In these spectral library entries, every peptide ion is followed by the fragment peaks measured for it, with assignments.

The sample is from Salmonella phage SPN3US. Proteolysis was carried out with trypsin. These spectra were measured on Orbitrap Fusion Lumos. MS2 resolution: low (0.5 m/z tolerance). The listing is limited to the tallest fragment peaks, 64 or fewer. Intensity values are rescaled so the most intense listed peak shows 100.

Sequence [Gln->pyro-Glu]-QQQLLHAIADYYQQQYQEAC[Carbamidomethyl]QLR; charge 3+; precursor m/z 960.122
120.20[22]; 129.14[25]
136.06[100] (imm(Y)); 175.18[38] (y1+)
187.13[14]; 200.10[26]
201.23[21]; 213.18[21]
227.23[23]; 228.21[19]
239.17[15]; 240.20[22] (b2+)
243.19[15]; 257.21[15]
263.22[33]; 284.23[16]
288.21[22] (y2+); 292.14[23]
312.25[32]; 313.23[14]
329.22[15]; 368.19[38] (b3+)
385.28[21]; 401.26[15]
416.22[15] (y3+); 431.22[18]
439.26[15]; 444.26[15]
455.15[16]; 481.21[20] (b4+)
508.26[20]; 513.28[18]
526.29[14]; 531.14[15]
576.24[33] (y4+); 581.30[14]
586.26[18]; 627.29[15]
647.28[39] (y5+); 708.86[15]
717.43[16] (y11-H2O++); 731.32[22] (b6+)
753.42[20]; 754.29[15]
755.29[16]; 776.30[39] (y6+)
777.21[20] (y6+ M+1); 802.43[31] (b7+)
803.40[14] (b7+ M+1); 886.33[14]
887.40[19]; 904.32[46] (y7+)
905.54[33]; 915.50[33] (b8+)
916.51[19] (b8+ M+1); 981.34[15]
986.49[15] (b9+); 1040.58[17]
1067.48[32] (y8+); 1068.41[17] (y8+ M+1)
1101.41[38] (b10+); 1102.34[16] (b10+ M+1)
1195.43[18] (y9+); 1264.59[18] (b11+)
Confidence: 0.99

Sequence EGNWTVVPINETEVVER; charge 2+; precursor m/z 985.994
120.19[7]; 130.09[5]
159.11[12]; 175.23[14] (y1+)
233.19[21]; 234.23[8]
240.17[9]; 261.11[11]
262.24[5]; 270.23[5]
273.15[5] (a3+); 283.11[14] (b3-H2O+)
284.14[6]; 301.16[22] (b3+)
355.17[10]; 356.14[6]
369.22[6]; 384.17[6]
403.20[5] (y3+); 424.11[12]
435.15[5]; 441.17[13]
442.18[11]; 454.19[6]
459.17[10] (a4+); 464.22[6]
469.12[5] (b4-H2O+); 483.20[6]
487.14[7] (b4+); 502.28[7] (y4+)
523.20[7]; 535.19[5]
540.24[5]; 541.27[6]
552.20[11]; 553.18[13]
570.21[12] (b5-H2O+); 571.20[11]
593.43[6] (y10++); 624.26[7]
642.24[5]; 651.21[5]
652.19[15]; 653.21[7]
669.25[13] (b6-H2O+); 670.22[19] (b6-NH3+)
687.32[6] (b6+); 732.33[6] (y6+)
763.39[5]; 764.35[5]
769.28[7] (b7-NH3+); 770.28[5]
927.35[6]; 975.41[6] (y8+)
1112.42[6]; 1185.49[67] (y10+)
1186.47[100]; 1187.44[10]
1284.57[16] (y11+); 1285.51[25]
1338.47[9]; 1339.48[11]
1384.52[8]; 1485.53[5]
Confidence: 0.99

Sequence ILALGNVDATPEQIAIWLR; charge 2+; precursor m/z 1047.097
120.14[32]; 129.15[22]
136.17[26]; 155.02[16]
169.09[15]; 173.12[18]
175.08[40] (y1+); 183.10[19]
185.18[24]; 199.17[39] (a2+)
201.22[19]; 227.21[70] (b2+)
233.24[14]; 242.18[16]
261.18[22]; 284.15[19]
285.20[18]; 288.18[29] (y2+)
298.18[71] (b3+); 312.15[15]
355.19[22]; 356.18[16]
364.11[24]; 366.26[14]
369.20[14]; 383.19[17] (a4+)
399.16[22]; 401.24[20]
411.37[16] (b4+); 426.27[15]
452.18[26]; 455.22[24]
472.16[16]; 474.23[46] (y3+)
495.33[17]; 511.22[15]
537.28[16]; 546.25[20]
551.22[21]; 564.23[14] (b6-H2O+)
565.29[26] (b6-NH3+); 568.33[16]
570.21[28]; 582.34[19] (b6+)
619.25[19]; 658.29[28] (y5+)
800.43[46]; 803.29[17]
899.40[25] (y7+); 904.47[33]
924.94[21]; 990.49[14] (y18++)
991.44[17]; 992.40[15]
1017.44[26]; 1037.99[16] (p-H2O++)
1101.42[15]; 1125.55[100] (y9+)
1226.56[28] (y10+); 1231.51[20]
1297.66[26] (y11+); 1302.56[16]
1311.60[78]; 1412.57[32] (y12+)
Confidence: 0.99